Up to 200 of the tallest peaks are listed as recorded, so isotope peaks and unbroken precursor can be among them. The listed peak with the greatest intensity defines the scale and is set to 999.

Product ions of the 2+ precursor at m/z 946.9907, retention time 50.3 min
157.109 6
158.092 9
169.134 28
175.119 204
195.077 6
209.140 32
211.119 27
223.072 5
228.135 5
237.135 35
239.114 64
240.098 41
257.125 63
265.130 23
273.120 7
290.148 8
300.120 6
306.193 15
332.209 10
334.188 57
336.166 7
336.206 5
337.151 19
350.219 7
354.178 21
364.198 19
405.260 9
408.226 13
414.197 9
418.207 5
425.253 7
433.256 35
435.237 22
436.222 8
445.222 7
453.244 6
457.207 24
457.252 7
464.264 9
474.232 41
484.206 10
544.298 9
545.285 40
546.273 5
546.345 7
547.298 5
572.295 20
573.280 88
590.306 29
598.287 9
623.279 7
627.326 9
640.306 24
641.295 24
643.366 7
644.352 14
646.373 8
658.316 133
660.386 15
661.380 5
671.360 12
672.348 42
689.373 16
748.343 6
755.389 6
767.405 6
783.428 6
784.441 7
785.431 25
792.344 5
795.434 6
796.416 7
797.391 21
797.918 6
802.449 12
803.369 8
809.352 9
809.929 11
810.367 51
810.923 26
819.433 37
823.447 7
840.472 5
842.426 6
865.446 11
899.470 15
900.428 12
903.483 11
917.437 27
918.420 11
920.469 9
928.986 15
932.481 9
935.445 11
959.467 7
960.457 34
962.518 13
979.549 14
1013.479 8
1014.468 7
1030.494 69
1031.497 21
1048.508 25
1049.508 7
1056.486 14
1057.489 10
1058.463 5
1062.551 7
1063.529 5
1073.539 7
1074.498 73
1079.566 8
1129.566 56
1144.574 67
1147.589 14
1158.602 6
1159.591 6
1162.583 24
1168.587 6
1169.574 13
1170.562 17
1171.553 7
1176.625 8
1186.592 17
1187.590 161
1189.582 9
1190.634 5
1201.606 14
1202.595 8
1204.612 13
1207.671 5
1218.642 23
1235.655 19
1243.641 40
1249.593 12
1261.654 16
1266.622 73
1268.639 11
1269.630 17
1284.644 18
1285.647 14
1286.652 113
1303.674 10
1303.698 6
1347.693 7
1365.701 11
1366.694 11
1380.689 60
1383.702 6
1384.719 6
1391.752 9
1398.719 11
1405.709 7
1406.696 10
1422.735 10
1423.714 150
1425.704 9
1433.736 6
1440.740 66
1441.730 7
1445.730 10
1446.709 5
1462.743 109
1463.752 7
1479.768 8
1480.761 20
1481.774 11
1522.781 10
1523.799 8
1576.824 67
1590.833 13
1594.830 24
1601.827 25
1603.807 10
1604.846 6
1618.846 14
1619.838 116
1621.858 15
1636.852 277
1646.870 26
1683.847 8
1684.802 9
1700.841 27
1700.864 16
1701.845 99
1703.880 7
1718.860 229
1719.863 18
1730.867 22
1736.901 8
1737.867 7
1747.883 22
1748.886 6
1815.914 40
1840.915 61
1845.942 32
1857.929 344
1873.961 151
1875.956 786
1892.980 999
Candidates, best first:
* QQPVHVLNYRPSPSDR, very strong
Chemical formula: C82H129N27O25
Theoretical neutral mass: 1891.9653 Da
Mass error: +0.8 ppm
Explained intensity: 52%
Backbone bonds with an ion: 10 of 15
Order taken from the database: L7-Y9, P11-S12, P13-S14
Ion assignments: 175.119: y1 | 290.148: y2 | 474.232: y4 | 658.316: y6 | 1204.612: y10 | 1303.674: y11 | 1440.740: y12 | 1636.852: y14 | 257.125: b2 | 354.178: b3 | 453.244: b4 | 590.306: b5 | 689.373: b6 | 1079.566: b9 | 1235.655: b10 | 1718.860: b15 | 157.109: y1-18 | 158.092: y1-17 | 273.120: y2-17 | 457.207: y4-17 | 640.306: y6-18 | 641.295: y6-17 | 797.391: y7-17 | 959.467: y8-18 | 960.457: y8-17 | 1074.498: y9-17 | 1186.592: y10-18 | 1187.590: y10-17 | 1286.652: y11-17 | 1422.735: y12-18 | 1423.714: y12-17 | 1522.781: y13-17 | 1618.846: y14-18 | 1619.838: y14-17 | 809.929: y14-18(2+) | 1747.883: y15-17 | 239.114: b2-18 | 240.098: b2-17 | 336.166: b3-18 | 337.151: b3-17 | 435.237: b4-18 | 436.222: b4-17 | 572.295: b5-18 | 573.280: b5-17 | 671.360: b6-18 | 672.348: b6-17 | 784.441: b7-18 | 785.431: b7-17 | 899.470: b8-17 | 1218.642: b10-17 | 1700.841: b15-18 | 1701.845: b15-17 | 425.253: a4 | 661.380: a6 | 1207.671: a10 | 1892.980: parent | 300.120: int PSD | 334.188: int PVH | 336.206: int VHV | 350.219: int HVL | 433.256: int PVHV | 464.264: int HVLN | 484.206: int PSPSD | 547.298: int LNYR | 660.386: int PVHVLN | 1719.863: b15 iso1 | 1748.886: y15-17 iso1

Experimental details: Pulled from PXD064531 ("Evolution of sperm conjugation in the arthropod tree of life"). The sample: organism: Cuerna striata; material: spermatostyles (pooled from several males); extract: SDS-PAGE gel slice, in-gel tryptic digest; fraction: gel slice 4. Protein cleavage by trypsin. Spectra were acquired on Orbitrap Fusion Lumos.